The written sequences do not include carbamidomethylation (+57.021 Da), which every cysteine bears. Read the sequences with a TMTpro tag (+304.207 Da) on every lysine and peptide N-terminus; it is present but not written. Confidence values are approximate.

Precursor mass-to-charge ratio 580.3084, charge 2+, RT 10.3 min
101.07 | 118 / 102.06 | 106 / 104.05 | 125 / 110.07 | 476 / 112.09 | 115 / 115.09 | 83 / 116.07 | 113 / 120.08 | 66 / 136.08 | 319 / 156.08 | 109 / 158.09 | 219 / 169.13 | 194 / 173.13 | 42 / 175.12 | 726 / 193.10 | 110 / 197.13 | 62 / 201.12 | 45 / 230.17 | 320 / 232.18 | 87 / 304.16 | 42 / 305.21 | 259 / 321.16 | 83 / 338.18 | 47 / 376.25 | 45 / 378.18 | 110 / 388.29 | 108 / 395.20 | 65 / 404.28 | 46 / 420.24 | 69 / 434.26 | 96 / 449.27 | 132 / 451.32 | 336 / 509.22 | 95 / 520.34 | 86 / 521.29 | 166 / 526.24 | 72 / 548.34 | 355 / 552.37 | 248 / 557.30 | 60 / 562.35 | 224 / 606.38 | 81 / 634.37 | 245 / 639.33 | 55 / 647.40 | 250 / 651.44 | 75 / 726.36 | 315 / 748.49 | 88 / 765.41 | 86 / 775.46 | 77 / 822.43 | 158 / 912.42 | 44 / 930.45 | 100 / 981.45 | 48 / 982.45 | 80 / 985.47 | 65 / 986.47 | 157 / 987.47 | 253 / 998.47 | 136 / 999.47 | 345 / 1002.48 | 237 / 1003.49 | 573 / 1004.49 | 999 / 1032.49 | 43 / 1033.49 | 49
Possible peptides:
1) ESLMGYR 99%
Molecular formula: C44[13C]7H83N11[15N]2O15S; Share of listed intensity explained: 33%; Cleavages seen: 6 of 6; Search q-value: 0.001; Order taken from the database: none
Assigned peaks: y1 = 175.12, y2 = 338.18, y3 = 395.20, y4 = 526.24, y5 = 639.33, y6 = 726.36, b1 = 434.26, b2 = 521.29, b3 = 634.37, b4 = 765.41, b5 = 822.43, y1-NH3 = 158.09, y2-NH3 = 321.16, y3-NH3 = 378.18, y4-NH3 = 509.22, a3 = 606.38, imm. E = 102.06, imm. M = 104.05, imm. R-NH3 = 112.09, imm. Y = 136.08, tag ion = 305.21

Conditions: The material is from Mus musculus. The study profiles the proteome and phosphoproteome of murine hematopoietic progenitor cells carrying different Csnk1a1 genotypes: wild type, heterozygous floxed, Cre-excised haploinsufficient (modelling del(5q) MDS) and the E98V point mutant. All genotypes were multiplexed with TMTpro 16-plex labelling, and the pooled peptides were high-pH fractionated, with phosphopeptides enriched for the phosphoproteome. Experimental condition: material: hematopoietic progenitor cells; extract: total proteome; mixed genotypes: Csnk1a1 wild type, heterozygous floxed, haploinsufficient, E98V mutant; fraction: 28. Protease: trypsin. Instrument: Orbitrap Exploris 480 (fragmentation by HCD).